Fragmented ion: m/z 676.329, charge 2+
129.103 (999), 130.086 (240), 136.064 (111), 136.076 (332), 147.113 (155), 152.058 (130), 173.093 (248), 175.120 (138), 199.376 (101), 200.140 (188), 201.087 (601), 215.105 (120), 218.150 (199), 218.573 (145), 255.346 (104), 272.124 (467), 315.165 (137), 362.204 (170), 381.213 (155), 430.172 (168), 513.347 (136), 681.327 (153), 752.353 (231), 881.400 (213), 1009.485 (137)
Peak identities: y1 +K (147.113), y2 +A (218.150), y3 +Y (381.213), y7 (752.353), y8 +E (881.400), b2 +AE (201.087), b3 +A (272.124), y1-H2O (129.103), y1-NH3 (130.086), y2-H2O (200.140), a2 (173.093), imm(Y) (136.076)
Match: AEAAKEAANDYAK - very high, 99%
Theoretical neutral mass: 1350.6416 Da | Backbone bonds with an ion: 7 of 12 | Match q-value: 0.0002 | Order not fixed by the main ion series: A1-E2, A4-K5, A7-D10

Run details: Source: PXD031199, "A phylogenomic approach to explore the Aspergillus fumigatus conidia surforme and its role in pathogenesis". Recorded for this sample: material: conidial surface peptides (trypsin shaving); medium: potato dextrose agar. The digestion used trypsin. The spectra were recorded on Q Exactive HF.